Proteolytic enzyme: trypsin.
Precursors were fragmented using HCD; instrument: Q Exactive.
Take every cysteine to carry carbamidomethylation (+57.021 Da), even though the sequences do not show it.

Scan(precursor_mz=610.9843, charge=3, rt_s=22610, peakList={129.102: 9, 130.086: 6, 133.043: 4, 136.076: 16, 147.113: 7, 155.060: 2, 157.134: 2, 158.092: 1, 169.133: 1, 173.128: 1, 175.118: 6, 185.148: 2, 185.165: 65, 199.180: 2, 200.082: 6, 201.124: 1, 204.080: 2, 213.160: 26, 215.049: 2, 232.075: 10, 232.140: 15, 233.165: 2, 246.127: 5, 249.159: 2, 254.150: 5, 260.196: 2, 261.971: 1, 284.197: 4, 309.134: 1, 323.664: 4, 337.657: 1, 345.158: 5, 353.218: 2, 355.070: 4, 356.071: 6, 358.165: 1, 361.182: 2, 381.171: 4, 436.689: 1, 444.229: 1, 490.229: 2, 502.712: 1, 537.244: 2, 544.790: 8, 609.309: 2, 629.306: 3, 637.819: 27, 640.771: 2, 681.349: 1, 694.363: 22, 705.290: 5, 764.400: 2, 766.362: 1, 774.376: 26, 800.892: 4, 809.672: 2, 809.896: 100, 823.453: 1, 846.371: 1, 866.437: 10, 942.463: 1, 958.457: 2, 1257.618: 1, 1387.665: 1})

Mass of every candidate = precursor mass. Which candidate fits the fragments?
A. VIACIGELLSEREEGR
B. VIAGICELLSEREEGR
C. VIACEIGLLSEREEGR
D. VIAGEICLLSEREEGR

A fits best.

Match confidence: almost certain, 99%
Identified fragments:
- y(14)^2, 809.896
- a(2), 185.165
- y(11)^2, 637.819
- b(2), 213.160
- y(13)^2, 774.376
- y(12)^2, 694.363
- y(2), 232.140
- int. AC, 232.075
- y(15)^2, 866.437
- y(9)^2, 544.790
- y(1), 175.118
- int. IAC, 345.158
- b(3), 284.197
- y(14)-18^2, 800.892
- y(5)^2, 323.664
- immonium C(cam), 133.043
- y(3), 361.182
- int. AC-28, 204.080
- y(4), 490.229
- y(8)-17, 958.457
- y(10)^2, 609.309
- b(4), 444.229
- y(1)-17, 158.092
- int. LS-28, 173.128
- int. LS, 201.124